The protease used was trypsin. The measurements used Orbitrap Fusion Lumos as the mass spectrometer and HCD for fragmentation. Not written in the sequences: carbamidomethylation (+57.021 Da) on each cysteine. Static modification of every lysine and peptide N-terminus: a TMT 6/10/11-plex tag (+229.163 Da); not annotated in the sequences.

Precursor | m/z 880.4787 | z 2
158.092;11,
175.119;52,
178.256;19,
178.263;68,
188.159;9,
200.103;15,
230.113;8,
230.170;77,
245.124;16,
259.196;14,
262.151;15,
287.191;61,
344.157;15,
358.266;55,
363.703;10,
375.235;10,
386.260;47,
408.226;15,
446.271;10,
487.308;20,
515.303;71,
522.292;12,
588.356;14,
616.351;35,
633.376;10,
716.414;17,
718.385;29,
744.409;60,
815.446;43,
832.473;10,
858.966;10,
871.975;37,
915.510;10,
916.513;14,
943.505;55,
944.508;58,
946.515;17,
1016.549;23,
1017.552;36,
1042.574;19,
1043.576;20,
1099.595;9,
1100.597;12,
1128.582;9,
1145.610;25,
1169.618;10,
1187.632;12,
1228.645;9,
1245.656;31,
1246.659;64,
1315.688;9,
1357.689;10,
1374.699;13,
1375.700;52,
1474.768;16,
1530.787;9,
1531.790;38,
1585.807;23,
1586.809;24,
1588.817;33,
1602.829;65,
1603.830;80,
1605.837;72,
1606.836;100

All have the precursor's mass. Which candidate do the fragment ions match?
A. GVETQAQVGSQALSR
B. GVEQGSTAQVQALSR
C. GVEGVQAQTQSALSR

A.

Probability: 99%
Fragment assignments:
158.092	y1-NH3
175.119	y1
200.103	internal QA
230.113	internal TQ
230.170	cleaved tag
245.124	y2-NH3
259.196	a1
262.151	y2
287.191	b1
344.157	internal GSQA
358.266	a2
375.235	y3
386.260	b2
446.271	y4
487.308	a3
515.303	b3
588.356	a4
616.351	b4
716.414	a5
718.385	y7
744.409	b5
815.446	b6
915.510	a7
943.505	b7
944.508	b7 isotope
1016.549	y10
1042.574	b8
1043.576	b8 isotope
1099.595	b9
1100.597	b9 isotope
1245.656	y12
1374.699	y13